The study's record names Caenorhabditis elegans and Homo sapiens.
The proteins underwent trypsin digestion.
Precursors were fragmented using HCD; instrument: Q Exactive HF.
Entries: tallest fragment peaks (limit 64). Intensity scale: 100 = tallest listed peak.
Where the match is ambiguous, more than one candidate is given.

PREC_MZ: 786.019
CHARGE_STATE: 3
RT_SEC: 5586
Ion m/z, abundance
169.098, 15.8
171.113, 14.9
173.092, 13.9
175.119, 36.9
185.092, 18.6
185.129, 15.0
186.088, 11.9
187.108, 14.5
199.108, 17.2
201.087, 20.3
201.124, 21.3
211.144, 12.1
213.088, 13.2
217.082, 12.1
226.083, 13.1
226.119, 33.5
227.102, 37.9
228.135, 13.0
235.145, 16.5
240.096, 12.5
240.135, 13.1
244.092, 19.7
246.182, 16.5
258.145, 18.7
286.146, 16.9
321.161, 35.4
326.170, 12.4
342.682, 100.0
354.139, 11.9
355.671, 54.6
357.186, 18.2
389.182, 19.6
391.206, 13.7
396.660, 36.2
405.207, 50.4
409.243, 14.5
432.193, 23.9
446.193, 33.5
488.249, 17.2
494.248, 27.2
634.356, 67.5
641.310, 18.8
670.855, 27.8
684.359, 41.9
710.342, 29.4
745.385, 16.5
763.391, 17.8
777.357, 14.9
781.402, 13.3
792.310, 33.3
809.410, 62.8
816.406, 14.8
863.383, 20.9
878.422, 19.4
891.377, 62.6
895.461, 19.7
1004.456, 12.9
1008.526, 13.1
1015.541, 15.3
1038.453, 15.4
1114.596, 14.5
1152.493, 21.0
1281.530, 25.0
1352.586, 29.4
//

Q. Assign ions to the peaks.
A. 246.182 = y2; 409.243 = y3; 634.356 = y5; 763.391 = y6; 878.422 = y7; 1038.453 = y8; 1152.493 = y9; 1281.530 = y10; 1352.586 = y11; 286.146 = b2; 357.186 = b3; 494.248 = b4; 641.310 = b5; 321.161 = b5++; 792.310 = b6; 396.660 = b6++; 891.377 = b7; 446.193 = b7++; 1004.456 = b8; 745.385 = y6-H2O; 863.383 = a7; 389.182 = internal PQY; 488.249 = internal PQYV

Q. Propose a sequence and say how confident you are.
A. REAHFC[Trioxidation]VLAENC[Carbamidomethyl]DEPQYVK
Estimated confidence: strong

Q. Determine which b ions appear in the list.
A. b2, b3, b4, b5, b6, b7 and b8.

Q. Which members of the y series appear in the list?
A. y2, y3, y5, y6, y7, y8, y9, y10 and y11.

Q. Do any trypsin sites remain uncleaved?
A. The sequence shows 1: after R1.